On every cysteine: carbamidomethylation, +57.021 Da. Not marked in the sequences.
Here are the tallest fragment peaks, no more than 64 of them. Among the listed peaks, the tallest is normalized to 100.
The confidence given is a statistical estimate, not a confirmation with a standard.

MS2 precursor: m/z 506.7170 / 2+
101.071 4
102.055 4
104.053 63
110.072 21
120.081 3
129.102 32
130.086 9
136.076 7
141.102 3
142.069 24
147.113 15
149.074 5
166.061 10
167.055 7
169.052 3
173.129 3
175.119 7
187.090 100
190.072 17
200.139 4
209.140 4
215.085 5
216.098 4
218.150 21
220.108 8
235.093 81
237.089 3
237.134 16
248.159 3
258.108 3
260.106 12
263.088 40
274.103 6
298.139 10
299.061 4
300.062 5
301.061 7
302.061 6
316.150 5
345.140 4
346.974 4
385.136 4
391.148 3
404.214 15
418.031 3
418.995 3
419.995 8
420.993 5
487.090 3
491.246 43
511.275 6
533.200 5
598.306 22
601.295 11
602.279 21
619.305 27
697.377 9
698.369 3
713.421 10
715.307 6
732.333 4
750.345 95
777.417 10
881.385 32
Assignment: MMMQSGEAK (very strong)
Modified residues: none
Monoisotopic mass: 1011.4188 Da
Matched intensity: 59%
Cleavages seen: 7 of 8
Residues whose order the peaks leave open: G6-E7
What each peak is: 147.113 y1; 218.150 y2; 404.214 y4; 491.246 y5; 619.305 y6; 750.345 y7; 881.385 y8; 263.088 b2; 129.102 y1-18; 130.086 y1-17; 200.139 y2-18; 601.295 y6-18; 602.279 y6-17; 732.333 y7-18; 235.093 a2; 216.098 internal QS; 258.108 internal GEA; 260.106 internal MQ; 274.103 internal SGE; 345.140 internal SGEA; 391.148 internal MMQ; 101.071 immonium Q; 102.055 immonium E; 104.053 immonium M

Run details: The sample derives from Homo sapiens. Experimental condition: material: ejaculated spermatozoa. enzyme=trypsin. Fragment ions were generated by HCD.